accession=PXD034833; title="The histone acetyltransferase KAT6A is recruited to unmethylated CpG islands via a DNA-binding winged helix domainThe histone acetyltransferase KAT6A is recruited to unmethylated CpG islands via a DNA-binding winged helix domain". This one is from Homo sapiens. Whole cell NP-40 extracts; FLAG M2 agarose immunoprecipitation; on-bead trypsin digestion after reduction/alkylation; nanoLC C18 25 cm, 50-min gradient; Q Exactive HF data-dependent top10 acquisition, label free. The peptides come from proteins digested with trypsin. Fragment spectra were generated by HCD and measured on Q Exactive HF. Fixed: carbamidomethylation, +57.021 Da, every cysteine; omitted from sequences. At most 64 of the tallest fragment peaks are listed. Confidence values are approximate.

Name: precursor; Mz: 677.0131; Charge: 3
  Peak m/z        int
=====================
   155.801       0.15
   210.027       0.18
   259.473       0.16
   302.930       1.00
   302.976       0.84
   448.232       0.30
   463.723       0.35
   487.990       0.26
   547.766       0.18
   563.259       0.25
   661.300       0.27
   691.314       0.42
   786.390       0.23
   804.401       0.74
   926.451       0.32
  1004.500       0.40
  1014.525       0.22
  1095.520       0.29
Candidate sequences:
  VRM[+15.9949]EEPPAVSLLQDWSR (confidence 90%)
Mods: oxidation on M3; Formula: C88H141N25O28S; Calculated mass: 2028.0099 Da; Explained intensity: 57%; Bond coverage: 7 of 16; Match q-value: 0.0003; Measured neutral mass: 2028.017 Da; Order not fixed by the main ion series: V1-E5, P6-A8, S10-L11, W15-R17
Peak assignments: 448.232 = y3; 463.723 = b8++; 547.766 = b10-H2O++; 563.259 = y4; 661.300 = b5; 691.314 = y5; 786.390 = y6-H2O; 804.401 = y6; 926.451 = b8; 1004.500 = y8; 1095.520 = b10-NH3